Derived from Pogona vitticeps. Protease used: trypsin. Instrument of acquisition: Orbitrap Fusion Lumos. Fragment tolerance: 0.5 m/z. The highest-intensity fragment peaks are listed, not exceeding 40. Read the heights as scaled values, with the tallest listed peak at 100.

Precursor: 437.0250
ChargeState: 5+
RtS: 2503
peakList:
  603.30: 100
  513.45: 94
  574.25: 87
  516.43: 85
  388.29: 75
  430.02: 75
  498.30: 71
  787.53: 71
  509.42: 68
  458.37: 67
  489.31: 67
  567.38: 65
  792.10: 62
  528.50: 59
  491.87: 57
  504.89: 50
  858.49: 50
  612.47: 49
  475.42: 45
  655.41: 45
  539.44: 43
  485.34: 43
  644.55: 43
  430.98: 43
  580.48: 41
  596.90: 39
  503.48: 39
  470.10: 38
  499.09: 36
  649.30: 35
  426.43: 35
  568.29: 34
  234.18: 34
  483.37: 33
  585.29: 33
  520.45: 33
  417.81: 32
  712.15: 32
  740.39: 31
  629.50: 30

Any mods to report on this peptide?
No.

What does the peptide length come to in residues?
19 residues.

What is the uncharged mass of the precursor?
Subtract 1.00728 from the m/z and multiply the result by 5: 2180.089 Da.

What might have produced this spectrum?
LNFSHGTHEYHAGTIKNVR (0.99)

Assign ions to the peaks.
388.29: y3 | 516.43: y4 | 629.50: y5 | 787.53: y7 | 858.49: y8 | 644.55: y11++ | 792.10: y14++ | 498.30: y9++ or y4-H2O

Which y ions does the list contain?
y3, y4, y5, y7, y8, y11 and y14.